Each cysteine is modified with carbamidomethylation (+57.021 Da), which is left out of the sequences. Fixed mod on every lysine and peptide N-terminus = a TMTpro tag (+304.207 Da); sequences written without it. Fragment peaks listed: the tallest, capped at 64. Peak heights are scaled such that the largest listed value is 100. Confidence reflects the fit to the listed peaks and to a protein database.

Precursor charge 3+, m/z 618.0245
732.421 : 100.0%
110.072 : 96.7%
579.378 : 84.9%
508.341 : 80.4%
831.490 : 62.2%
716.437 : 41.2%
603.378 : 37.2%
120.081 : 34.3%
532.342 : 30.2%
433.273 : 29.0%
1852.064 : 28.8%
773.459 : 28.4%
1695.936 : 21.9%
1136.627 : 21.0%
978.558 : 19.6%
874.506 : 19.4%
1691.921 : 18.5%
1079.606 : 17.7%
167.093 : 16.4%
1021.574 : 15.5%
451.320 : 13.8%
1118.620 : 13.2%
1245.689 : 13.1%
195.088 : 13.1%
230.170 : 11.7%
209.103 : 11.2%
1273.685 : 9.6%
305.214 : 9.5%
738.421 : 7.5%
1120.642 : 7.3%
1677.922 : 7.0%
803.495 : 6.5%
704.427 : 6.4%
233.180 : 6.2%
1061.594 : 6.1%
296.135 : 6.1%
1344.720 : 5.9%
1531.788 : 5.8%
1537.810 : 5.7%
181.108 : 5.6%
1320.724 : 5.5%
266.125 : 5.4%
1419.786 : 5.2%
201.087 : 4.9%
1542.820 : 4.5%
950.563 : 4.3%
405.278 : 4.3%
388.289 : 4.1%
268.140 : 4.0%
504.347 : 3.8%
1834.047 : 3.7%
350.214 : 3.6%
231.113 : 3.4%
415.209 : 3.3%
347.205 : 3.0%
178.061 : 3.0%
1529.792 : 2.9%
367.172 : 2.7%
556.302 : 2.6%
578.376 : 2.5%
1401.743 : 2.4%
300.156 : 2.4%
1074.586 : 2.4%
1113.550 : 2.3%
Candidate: QVAEVFTGHAGK
Estimated confidence: 99%
PTMs: only the fixed ones
Calculated monoisotopic mass: 1851.0500 Da
Intensity explained: 88%
Cleavages seen: 11 of 11
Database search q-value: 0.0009
Protein: ATP synthase subunit beta (ATP5F1B, A0A9F2N623)
Measured neutral mass: 1851.052 Da
Peptide ends: one end was not made by the enzyme
Order not shown by the fragments: none
Ions assigned:
b_4: 732.421
immonium H: 110.072
y_3: 579.378
y_2: 508.341
b_5: 831.490
y_4: 716.437
b_3: 603.378
immonium F: 120.081
b_2: 532.342
b_1: 433.273
prec: 1852.064
y_5: 773.459
b_8: 1136.627
b_6: 978.558
y_6: 874.506
b_7: 1079.606
int. GH-CO: 167.093
y_7: 1021.574
y_1: 451.320
b_8-H2O: 1118.620
a_9: 1245.689
int. GH: 195.088
int. HA: 209.103
b_9: 1273.685
whole tag: 305.214
y_8: 1120.642
a_5: 803.495
a_4: 704.427
b_7-H2O: 1061.594
int. TGH: 296.135
b_10: 1344.720
int. HA-CO: 181.108
y_10: 1320.724
int. GHA: 266.125
y_11: 1419.786
int. AE: 201.087
a_6: 950.563
a_1: 405.278
a_2: 504.347
int. TGHA: 367.172
b_11: 1401.743
int. VAE: 300.156

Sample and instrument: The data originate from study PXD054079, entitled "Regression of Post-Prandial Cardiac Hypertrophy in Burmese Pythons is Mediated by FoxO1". Sample source (organism): Python bivittatus. Sample conditions: material: heart ventricle tissue; mixed: pooled feeding timepoints (TMT multiplex). Enzyme: trypsin. MS/MS acquired on Q Exactive HF-X. Processing: isotope clusters collapsed and converted to charge 1; other peaks left as measured.